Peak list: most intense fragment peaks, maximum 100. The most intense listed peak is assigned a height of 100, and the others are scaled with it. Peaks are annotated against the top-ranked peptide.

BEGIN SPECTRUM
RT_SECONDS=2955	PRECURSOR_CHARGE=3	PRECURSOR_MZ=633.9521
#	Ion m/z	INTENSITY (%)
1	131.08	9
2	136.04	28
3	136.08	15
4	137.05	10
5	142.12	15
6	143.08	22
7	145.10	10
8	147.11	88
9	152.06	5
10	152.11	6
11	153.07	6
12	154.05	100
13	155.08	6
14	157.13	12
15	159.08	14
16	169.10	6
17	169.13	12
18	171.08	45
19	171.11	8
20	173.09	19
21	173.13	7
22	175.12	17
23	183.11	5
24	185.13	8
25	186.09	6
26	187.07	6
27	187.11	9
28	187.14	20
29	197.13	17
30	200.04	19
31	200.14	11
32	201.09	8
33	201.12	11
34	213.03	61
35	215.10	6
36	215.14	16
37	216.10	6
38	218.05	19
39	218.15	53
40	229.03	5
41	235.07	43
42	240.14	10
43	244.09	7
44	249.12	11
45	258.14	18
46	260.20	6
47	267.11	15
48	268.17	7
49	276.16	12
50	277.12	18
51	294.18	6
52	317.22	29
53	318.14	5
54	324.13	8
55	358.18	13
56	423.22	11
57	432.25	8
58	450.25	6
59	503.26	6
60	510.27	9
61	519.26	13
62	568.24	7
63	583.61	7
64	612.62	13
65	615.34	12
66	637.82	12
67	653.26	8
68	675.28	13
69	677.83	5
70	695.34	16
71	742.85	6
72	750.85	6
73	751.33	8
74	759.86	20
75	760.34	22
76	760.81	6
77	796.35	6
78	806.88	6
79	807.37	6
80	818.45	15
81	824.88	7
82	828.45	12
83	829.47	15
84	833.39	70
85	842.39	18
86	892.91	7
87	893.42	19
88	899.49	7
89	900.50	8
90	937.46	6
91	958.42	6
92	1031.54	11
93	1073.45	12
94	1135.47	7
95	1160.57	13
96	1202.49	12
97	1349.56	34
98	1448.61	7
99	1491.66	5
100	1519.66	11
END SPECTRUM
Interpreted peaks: [(147.11, "y1"), (171.08, "b2-CH4SO"), (200.14, "y2-H2O"), (201.12, "y2-NH3"), (218.15, "y2"), (235.07, "b2"), (317.22, "y3"), (318.14, "b3-CH4SO"), (432.25, "y4"), (612.62, "precursor-CH4SO 3+"), (637.82, "y11 2+"), (695.34, "y12 2+"), (750.85, "y13-H2O 2+"), (759.86, "y13 2+"), (824.88, "y14-NH3 2+"), (833.39, "y14 2+")]
Peptide call: SM(ox)FEDNSREQEVDVAK
Est. probability: 0.99
Lower-ranked matches: -
Elemental formula: C77H122N22O32S
Calculated mass: 1898.8316 Da
Precursor error: +1.5 ppm
Backbone bonds with an ion: 8 of 15
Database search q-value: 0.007
Taxon: Caenorhabditis elegans
Order not shown by the fragments: S1-M2, N6-V12

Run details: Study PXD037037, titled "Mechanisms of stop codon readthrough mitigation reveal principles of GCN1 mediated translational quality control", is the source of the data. Organisms in this study: Caenorhabditis elegans and Homo sapiens. Peptides were produced with trypsin as the protease. MS/MS on Q Exactive HF, fragmentation by HCD.